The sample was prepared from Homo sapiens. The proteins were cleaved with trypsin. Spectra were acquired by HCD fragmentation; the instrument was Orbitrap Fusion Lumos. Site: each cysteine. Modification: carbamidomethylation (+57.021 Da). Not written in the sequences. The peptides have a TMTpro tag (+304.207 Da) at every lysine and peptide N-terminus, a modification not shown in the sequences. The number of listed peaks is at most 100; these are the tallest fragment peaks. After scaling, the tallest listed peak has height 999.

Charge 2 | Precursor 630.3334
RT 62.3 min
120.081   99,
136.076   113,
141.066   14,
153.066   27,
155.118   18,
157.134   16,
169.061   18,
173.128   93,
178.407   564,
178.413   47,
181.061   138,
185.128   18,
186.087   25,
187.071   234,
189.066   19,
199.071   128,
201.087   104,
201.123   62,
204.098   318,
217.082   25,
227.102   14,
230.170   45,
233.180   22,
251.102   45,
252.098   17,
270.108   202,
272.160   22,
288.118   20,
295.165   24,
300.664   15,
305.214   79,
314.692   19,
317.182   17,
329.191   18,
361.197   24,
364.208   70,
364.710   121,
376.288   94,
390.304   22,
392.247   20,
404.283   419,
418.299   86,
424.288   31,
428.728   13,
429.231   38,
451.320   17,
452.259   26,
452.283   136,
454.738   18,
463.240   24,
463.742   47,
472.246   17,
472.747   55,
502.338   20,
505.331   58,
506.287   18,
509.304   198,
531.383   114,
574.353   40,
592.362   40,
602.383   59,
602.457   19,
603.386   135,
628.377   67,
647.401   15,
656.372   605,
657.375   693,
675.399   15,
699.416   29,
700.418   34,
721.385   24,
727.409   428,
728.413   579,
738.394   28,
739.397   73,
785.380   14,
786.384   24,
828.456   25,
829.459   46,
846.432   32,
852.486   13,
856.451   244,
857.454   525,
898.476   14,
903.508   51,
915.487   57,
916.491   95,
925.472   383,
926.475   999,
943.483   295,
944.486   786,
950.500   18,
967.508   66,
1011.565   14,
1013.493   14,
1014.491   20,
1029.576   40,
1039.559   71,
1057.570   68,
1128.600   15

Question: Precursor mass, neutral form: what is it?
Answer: First m/z − 1.00728, then × 2: 1258.652 Da.

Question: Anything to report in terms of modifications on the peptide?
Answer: Negative.

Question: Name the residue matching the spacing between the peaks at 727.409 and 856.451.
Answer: That is a gap of 129.042, so it matches glutamate (E) (residue mass 129.043).

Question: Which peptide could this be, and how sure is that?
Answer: FGFAESIAN, probability 99%

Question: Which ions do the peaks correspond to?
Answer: [(204.098, "y2"), (317.182, "y3"), (452.283, "b1"), (509.304, "b2"), (656.372, "b3"), (727.409, "b4"), (856.451, "b5"), (943.483, "b6"), (186.087, "y2-H2O"), (187.071, "y2-NH3"), (925.472, "b6-H2O"), (424.288, "a1"), (628.377, "a3"), (699.416, "a4"), (828.456, "a5"), (915.487, "a6"), (270.108, "internal-AES-H2O"), (272.160, "internal-SIA"), (288.118, "internal-AES"), (120.081, "F immonium"), (305.214, "intact tag")]

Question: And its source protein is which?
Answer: Exosome complex component RRP45 (EXOSC9, Q06265), residues 282 to 290.

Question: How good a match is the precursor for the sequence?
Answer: That is an error of +0.3 ppm, since the calculated m/z is 630.3332.